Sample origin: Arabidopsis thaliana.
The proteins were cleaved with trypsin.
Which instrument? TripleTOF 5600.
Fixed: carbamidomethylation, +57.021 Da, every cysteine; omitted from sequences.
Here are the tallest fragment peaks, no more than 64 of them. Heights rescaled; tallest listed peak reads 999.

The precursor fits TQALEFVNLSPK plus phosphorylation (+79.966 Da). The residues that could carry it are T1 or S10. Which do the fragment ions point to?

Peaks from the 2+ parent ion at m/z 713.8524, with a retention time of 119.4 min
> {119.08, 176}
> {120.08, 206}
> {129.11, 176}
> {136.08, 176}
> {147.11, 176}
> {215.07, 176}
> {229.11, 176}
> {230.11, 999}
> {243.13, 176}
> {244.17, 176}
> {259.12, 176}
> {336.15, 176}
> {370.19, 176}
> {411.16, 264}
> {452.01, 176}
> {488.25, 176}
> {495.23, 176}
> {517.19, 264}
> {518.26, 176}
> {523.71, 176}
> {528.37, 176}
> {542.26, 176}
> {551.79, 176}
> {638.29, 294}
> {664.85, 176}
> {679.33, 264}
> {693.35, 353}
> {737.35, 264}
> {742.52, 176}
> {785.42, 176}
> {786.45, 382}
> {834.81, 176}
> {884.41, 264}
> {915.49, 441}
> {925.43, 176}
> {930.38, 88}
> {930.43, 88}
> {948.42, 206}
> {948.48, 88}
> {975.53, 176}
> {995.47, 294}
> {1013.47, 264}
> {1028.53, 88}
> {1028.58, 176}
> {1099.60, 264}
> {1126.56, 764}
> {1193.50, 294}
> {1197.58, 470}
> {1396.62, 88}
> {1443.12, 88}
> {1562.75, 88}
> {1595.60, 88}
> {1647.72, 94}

b2 at 230.11, y9 at 1126.56 and y10 at 1197.58: consistent with S10, not with T1. S10 is the modified position, so the peptide reads TQALEFVNLS[+79.9663]PK.

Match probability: 0.99
Peak annotations: [(411.16, "y3"), (638.29, "y5"), (737.35, "y6"), (1013.47, "y8"), (1126.56, "y9"), (1197.58, "y10"), (230.11, "b2"), (786.45, "y7-H3PO4"), (915.49, "y8-H3PO4"), (995.47, "y8-H2O"), (1028.58, "y9-H3PO4"), (1099.60, "y10-H3PO4")]